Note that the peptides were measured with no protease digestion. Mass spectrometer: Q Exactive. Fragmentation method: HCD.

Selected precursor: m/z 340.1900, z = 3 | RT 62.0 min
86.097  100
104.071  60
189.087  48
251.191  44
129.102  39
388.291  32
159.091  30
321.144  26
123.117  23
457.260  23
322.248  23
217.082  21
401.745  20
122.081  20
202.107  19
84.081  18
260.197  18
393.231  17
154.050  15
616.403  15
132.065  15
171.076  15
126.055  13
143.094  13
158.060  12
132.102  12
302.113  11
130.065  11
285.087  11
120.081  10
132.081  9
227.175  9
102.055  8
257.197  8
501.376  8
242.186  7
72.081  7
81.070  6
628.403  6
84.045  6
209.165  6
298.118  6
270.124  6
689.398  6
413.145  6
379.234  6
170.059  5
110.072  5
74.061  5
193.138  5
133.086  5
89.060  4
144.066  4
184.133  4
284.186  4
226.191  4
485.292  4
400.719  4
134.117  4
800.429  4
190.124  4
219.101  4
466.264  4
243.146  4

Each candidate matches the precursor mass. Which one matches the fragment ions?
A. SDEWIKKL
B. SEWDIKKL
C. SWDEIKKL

B - SEWDIKKL.

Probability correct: 99%
Peak labels: 84.045 = immonium E-18, 84.081 = immonium K-17, 86.097 = immonium L/I, 102.055 = immonium E, 132.102 = y(1), 159.091 = immonium W, 189.087 = a(2), 217.082 = b(2), 242.186 = y(2)-18, 251.191 = y(4)^2, 257.197 = int(KK), 260.197 = y(2), 302.113 = int(WD), 388.291 = y(3), 393.231 = y(6)-17^2, 401.745 = y(6)^2, 457.260 = y(7)-18^2, 466.264 = y(7)^2, 501.376 = y(4), 616.403 = y(5)